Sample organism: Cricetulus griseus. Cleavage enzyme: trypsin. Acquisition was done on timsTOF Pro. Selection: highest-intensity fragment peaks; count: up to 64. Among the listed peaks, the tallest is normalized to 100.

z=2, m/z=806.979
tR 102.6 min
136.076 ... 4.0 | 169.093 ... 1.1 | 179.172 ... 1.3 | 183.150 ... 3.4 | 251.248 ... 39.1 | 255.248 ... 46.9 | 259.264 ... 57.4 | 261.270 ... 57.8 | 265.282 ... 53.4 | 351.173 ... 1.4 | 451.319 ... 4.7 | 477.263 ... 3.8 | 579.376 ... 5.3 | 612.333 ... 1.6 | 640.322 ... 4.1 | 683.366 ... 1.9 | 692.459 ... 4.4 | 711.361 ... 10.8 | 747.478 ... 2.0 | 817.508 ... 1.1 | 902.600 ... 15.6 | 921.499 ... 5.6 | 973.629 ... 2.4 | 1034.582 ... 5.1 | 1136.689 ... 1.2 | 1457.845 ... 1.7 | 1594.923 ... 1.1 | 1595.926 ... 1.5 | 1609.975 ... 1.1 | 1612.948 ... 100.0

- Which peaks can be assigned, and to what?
  451.319 [y1 +K(+304.21)]; 579.376 [y2 +Q]; 692.459 [y3 +L]; 902.600 [y5 +PI]; 973.629 [y6 +A]; 1136.689 [y7 +Y]; 477.263 [b2 +(+304.21)-GD]; 640.322 [b3 +Y]; 711.361 [b4 +A]; 921.499 [b6 +PI]; 1034.582 [b7 +L]; 612.333 [a3]; 683.366 [a4]; 1612.948 [p]; 136.076 [Y immonium]

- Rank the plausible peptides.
  (+304.21)-GDYAPILQK(+304.21)
ID confidence: 99%

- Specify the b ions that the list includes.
  b2, b3, b4, b6 and b7.

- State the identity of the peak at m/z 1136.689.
  The signal at m/z 1136.689 corresponds to y7, namely the last 7 residues (YAPILQK), charge 1+.

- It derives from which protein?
  Dipeptidyl peptidase 3 (H671_3g10129, A0A061IAX6), residues 274 to 282 (not unique: other genes encoding it, 1).